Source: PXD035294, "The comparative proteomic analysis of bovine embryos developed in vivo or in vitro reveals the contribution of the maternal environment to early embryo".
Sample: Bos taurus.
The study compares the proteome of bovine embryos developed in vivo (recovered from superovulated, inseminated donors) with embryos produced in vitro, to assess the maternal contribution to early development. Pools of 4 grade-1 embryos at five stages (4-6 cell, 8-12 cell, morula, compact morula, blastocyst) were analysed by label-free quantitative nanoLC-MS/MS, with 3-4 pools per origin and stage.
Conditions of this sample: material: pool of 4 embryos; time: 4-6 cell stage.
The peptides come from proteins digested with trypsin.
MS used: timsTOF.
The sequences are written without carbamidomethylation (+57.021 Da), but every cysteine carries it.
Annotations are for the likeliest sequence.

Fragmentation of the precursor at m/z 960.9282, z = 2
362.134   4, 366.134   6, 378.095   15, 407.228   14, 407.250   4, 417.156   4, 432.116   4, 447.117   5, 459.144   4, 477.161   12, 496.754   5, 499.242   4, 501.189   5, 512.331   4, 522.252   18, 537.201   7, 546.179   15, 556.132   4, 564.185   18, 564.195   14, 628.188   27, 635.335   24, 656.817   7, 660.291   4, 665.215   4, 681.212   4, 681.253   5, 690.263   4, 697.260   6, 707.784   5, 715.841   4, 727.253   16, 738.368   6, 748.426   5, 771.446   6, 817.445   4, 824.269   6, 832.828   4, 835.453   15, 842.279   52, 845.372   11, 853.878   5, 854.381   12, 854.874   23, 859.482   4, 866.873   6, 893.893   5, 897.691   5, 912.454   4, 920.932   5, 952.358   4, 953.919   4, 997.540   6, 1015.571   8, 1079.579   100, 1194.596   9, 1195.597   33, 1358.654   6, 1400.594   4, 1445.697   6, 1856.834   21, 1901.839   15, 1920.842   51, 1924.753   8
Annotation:
- 362.134: b3
- 378.095: int(DM[Oxidation]D)
- 407.228: y3
- 477.161: b4
- 522.252: y4
- 546.179: b5-H2O
- 564.195: b5
- 635.335: y5
- 727.253: b6
- 748.426: y6
- 817.445: y7-H2O
- 824.269: b7-H2O
- 835.453: y7
- 842.279: b7
- 845.372: y14-NH3 2+
- 853.878: y14 2+
- 1015.571: y9-CH4SO
- 1079.579: y9
- 1194.596: y10
- 1920.842: prec
Best hit: VDM[Oxidation]DSYDPFSLLDM[Oxidation]LK (confidence 99%)
Modifications: oxidation on M3 and oxidation on M14
Molecular formula: C84H129N17O30S2
Precursor error: -5.9 ppm
Matched intensity: 55%
Backbone bonds with an ion: 11 of 15
From protein: UDP-glucose ceramide glucosyltransferase-like 1 (UGGT2, A0AAA9RVW3)
Organism: Bos taurus
Measured neutral mass: 1919.842 Da
Stretches of unproven order: V1-D2, P8-F9, M14-K16